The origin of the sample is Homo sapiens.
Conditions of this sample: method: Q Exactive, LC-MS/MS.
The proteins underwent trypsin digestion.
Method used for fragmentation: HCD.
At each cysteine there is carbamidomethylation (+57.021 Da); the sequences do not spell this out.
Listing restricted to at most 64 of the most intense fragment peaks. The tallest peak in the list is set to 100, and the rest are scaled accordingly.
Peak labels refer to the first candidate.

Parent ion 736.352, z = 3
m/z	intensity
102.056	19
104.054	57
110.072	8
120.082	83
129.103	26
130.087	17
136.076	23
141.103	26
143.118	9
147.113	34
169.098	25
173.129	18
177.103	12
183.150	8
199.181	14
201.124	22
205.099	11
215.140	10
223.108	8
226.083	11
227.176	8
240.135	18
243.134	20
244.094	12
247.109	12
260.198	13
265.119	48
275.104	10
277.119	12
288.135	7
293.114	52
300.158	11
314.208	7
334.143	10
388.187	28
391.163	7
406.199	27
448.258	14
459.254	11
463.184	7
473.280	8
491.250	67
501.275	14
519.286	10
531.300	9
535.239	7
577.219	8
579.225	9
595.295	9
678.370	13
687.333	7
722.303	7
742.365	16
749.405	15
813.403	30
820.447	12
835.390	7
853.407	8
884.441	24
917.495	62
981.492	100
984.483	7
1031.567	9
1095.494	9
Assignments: y1 = 147.11, y2 = 260.20, y4 = 448.26, y5 = 595.30, y6 = 742.37, y7 = 813.40, y8 = 884.44, y9 = 981.49, y9²⁺ = 491.25, b2 = 293.11, b3 = 406.20, b4 = 519.29, b9 = 1095.49, y1-H2O = 129.10, y1-NH3 = 130.09, y5-CH4SO = 531.30, y6-CH4SO = 678.37, y7-CH4SO = 749.41, y9-CH4SO = 917.50, y9-CH4SO²⁺ = 459.25, b2-H2O = 275.10, b3-H2O = 388.19, b4-H2O = 501.28, b6-H2O = 687.33, a1 = 102.06, a2 = 265.12, PA-CO internal = 141.10, PA internal = 169.10, GF-CO internal = 177.10, II-CO internal = 199.18, GF internal = 205.10, IE-CO internal = 215.14, EN-H2O internal = 226.08, II internal = 227.18, PAA internal = 240.14, IE internal = 243.13, EN internal = 244.09, FE internal = 277.12, IEG internal = 300.16, EGF internal = 334.14, FEN internal = 391.16, EGFE internal = 463.18, imm M = 104.05, imm F = 120.08, imm Y = 136.08
Peptide call: EYIIEGFENMPAAFM[+15.9949]GMLK
Reliability: almost certain
Alternatives: n/a
Backbone bonds with an ion: 12 of 18 | From protein: Prostaglandin reductase 1 (PTGR1, Q14914) | Residues: 300-318 | Protein's organism: Homo sapiens | Precursor neutral mass: 2206.034 Da | Order not fixed by the main ion series: E1-Y2, E5-N9, G16-M17